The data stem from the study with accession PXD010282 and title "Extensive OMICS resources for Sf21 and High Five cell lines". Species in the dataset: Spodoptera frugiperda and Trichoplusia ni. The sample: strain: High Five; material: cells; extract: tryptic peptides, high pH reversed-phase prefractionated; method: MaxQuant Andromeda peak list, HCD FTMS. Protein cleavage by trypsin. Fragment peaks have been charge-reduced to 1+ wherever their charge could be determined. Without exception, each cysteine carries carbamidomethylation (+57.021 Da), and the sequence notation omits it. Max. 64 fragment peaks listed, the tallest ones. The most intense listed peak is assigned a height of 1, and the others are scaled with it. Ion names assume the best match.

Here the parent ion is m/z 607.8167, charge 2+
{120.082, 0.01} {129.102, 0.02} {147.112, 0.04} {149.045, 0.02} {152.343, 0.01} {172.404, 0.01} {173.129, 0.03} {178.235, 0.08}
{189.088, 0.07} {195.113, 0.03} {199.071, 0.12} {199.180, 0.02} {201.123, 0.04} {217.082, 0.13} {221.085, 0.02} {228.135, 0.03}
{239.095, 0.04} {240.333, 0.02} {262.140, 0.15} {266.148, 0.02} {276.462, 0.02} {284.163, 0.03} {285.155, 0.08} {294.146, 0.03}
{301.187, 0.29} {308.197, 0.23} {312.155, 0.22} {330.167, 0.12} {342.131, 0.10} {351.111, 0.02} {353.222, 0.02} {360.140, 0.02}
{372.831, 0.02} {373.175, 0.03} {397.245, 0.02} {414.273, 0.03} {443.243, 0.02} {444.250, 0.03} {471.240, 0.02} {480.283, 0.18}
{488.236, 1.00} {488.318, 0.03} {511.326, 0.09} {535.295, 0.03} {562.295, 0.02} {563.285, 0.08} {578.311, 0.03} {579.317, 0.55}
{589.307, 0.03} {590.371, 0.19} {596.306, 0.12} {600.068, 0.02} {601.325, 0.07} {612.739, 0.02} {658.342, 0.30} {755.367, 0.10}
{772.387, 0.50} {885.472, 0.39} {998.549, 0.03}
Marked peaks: y1 +K at 147.112 | y2 +D at 262.140 | y4 +PE at 488.236 | y5 +L at 601.325 | y6 +G at 658.342 | y7 +N at 772.387 | y8 +L at 885.472 | y9 +I at 998.549 | b2 +ES at 217.082 | b3 +I at 330.167 | y1-H2O at 129.102 | y3-H2O at 373.175 | y7-NH3 at 755.367 | b2-H2O at 199.071 | b3-H2O at 312.155 | b6-H2O at 596.306 | a2 at 189.088 | internal SI-CO at 173.129 | internal SI at 201.123 | internal LN at 228.135 | internal LNG at 285.155 | internal PED at 342.131
Possible peptides:
- ESILNGLPEDK: 99%
PTMs: none
Molecular formula: C52H87N13O20
Intensity explained: 61%
Bond coverage: 8 of 10